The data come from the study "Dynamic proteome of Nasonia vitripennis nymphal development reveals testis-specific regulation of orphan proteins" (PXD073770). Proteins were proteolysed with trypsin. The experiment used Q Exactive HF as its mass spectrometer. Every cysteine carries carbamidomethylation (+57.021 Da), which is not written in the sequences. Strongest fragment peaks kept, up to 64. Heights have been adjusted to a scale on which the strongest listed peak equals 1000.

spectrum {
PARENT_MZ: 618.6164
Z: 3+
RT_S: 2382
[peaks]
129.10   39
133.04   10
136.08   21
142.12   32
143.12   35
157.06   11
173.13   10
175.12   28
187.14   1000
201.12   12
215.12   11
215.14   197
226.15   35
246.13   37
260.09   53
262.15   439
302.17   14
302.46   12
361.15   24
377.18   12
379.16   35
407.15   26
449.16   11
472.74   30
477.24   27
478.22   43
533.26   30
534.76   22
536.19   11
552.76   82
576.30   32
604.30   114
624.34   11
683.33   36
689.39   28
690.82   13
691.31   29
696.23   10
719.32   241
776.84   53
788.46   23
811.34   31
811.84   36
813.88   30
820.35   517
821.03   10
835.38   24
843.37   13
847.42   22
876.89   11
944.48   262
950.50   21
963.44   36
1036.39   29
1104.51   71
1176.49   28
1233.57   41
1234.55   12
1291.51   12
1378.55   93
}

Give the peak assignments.
ion	m/z
y1	175.12
y2	262.15
y3	377.18
y5	533.26
y6	604.30
y7	719.32
y8	847.42
y9	944.48
y9^2	472.74
y10	1104.51
y10^2	552.76
y12^2	690.82
y14^2	776.84
y15^2	820.35
y16^2	876.89
b2	215.14
b3	302.17
y15-H2O^2	811.34
y15-NH3^2	811.84
a2	187.14
int(LS-CO)	173.13
int(LS)	201.12
int(PK)	226.15
int(SDG)	260.09
int(SDGF)	407.15
imm. C(cam)	133.04

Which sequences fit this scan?
TLSDGFECPKDAGVDSR
Chance of being right: 99%

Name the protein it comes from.
Chitin-binding type-2 domain-containing protein (A0A7M6W8F9), residues 153 to 169.

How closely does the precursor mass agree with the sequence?
From the calculated m/z, 618.6160, an error of +0.7 ppm follows.

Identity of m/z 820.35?
You are looking at y15^2 at m/z 820.35, which corresponds to the last 15 residues (SDGFECPKDAGVDSR), charge 2+.

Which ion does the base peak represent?
What appears at m/z 187.14 is a2, namely the first 2 residues (TL), charge 1+, minus CO.